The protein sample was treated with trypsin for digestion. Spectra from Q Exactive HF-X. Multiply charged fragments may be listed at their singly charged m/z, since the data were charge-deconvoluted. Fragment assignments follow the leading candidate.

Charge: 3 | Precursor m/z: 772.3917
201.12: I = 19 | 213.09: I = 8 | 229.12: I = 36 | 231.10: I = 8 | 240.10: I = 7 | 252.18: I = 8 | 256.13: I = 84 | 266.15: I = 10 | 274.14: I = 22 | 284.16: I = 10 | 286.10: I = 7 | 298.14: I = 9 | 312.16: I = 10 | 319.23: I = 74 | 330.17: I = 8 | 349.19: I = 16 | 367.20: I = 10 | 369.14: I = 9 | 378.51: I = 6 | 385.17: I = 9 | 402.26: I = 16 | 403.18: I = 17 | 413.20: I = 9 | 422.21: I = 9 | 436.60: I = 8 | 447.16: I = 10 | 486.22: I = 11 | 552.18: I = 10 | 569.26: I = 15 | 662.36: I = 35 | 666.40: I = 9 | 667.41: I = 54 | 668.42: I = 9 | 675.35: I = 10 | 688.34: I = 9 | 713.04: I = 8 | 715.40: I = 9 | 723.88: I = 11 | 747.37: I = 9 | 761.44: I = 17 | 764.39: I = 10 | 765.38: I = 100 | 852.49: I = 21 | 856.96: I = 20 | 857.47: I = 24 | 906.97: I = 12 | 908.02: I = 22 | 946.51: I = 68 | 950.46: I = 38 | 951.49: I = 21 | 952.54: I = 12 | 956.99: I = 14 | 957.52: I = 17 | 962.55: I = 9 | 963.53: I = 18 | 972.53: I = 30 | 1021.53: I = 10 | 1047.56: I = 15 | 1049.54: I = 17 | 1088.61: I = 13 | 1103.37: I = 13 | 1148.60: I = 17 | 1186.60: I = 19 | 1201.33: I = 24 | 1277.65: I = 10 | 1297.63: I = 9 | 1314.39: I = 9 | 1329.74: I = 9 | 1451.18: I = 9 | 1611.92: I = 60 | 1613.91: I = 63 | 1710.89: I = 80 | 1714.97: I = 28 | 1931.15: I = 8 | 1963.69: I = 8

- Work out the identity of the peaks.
  y3 +PAK(+4.03): 319.23
y7: 765.38
y9 +GQ: 950.46
y10 +V: 1049.54
y11 +H: 1186.60
y16: 1710.89
y18^2 +TT: 956.99
b3 +SSV: 274.14
b4 +E: 403.18
y4-H3PO4: 402.26
y7-H3PO4: 667.41
y7-H2O: 747.37
y9-H3PO4: 852.49
y11-H3PO4: 1088.61
y12-NH3: 1297.63
y13-H3PO4: 1329.74
y17-H3PO4^2: 857.47
y18-H3PO4^2: 908.02
y19-H3PO4^2: 972.53
b3-H2O: 256.13
b4-H2O: 385.17
b5-H2O: 486.22
int VE-CO: 201.12
int ET-H2O: 213.09
int VE: 229.12
int ET: 231.10
int PSV: 284.16
int PPAT(+79.97): 447.16
int PSVIQH: 662.36

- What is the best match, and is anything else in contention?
  - SSVETTPSVIQHVGQPPAT(+79.97)PAK(+4.03) - 99%

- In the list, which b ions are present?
  b3 and b4.

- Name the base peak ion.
  The ion y7 accounts for m/z 765.38: the last 7 residues (PPATPAK), charge 1+.

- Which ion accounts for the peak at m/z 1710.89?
  The signal at m/z 1710.89 is annotated y16: the last 16 residues (PSVIQHVGQPPATPAK), charge 1+.